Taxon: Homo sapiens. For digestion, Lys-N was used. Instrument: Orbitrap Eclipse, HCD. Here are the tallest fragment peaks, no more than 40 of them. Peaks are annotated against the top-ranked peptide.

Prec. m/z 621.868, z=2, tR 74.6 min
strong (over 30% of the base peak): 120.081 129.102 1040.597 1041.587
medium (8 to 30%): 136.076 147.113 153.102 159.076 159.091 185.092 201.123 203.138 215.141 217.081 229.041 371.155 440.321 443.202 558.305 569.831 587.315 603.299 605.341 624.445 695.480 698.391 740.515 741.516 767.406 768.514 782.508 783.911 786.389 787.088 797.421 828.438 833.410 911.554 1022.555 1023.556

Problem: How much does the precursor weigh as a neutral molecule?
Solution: The m/z less the proton mass (1.00728), all multiplied by 2, is 1241.721 Da.

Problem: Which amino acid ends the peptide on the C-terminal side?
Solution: Alanine, written A.

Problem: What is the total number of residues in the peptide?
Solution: 12 amino acid residues.

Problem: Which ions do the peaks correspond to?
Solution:
- y2, 203.138
- b4, 440.321
- b6, 624.445
- b7, 695.480
- b8, 782.508
- b9, 911.554
- b10, 1040.597

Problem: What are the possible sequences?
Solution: KVLVALASEELA
Posterior probability: 0.99
Also possible: none

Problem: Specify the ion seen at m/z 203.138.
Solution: The signal at m/z 203.138 corresponds to y2, namely the last 2 residues (LA), charge 1+.

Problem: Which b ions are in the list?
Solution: b4, b6, b7, b8, b9 and b10.

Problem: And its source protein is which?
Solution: Extended synaptotagmin-2 (ESYT2, A0FGR8), residues 890 to 901.